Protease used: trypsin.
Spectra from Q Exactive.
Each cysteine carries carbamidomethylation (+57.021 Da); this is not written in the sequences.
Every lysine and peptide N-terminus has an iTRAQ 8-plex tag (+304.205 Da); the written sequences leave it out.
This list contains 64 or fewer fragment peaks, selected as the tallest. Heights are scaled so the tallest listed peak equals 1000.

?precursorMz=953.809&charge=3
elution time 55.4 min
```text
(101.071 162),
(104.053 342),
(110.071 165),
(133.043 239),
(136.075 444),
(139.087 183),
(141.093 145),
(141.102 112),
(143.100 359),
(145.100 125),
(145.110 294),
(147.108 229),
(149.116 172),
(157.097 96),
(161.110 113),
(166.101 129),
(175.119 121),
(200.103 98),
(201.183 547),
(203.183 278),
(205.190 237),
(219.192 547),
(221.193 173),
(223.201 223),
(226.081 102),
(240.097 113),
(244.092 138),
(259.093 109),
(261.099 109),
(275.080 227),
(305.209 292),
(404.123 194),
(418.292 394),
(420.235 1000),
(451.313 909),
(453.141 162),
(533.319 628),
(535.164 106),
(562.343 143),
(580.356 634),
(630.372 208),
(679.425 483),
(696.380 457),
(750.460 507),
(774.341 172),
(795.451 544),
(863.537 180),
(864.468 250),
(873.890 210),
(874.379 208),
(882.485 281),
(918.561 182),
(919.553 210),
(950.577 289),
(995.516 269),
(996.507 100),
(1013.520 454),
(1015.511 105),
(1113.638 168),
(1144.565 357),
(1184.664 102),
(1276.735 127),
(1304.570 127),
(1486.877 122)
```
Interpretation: LDYVSMMCNEQAYSLAVEK
Confidence: firm
Modifications: only the fixed ones | Explained intensity: 56% | Order taken from the database: N9-Q11
Identified fragments: immonium Q (101.07); immonium M (104.05); immonium C(cam) (133.04); immonium Y (136.08); internal QA (200.10); internal NE-18 (226.08); internal NE (244.09); internal CN (275.08); whole tag (305.21); internal CNE (404.12); b1 (418.29); y1 (451.31); b2 (533.32); internal MCNE (535.16); y2-18 (562.34); y2 (580.36); y3 (679.43); b3 (696.38); y4 (750.46); b4 (795.45); y5 (863.54); b5-18 (864.47); b5 (882.49); y6 (950.58); b6-18 (995.52); b6 (1013.52); y7 (1113.64); b7 (1144.57); y8 (1184.66); b8 (1304.57)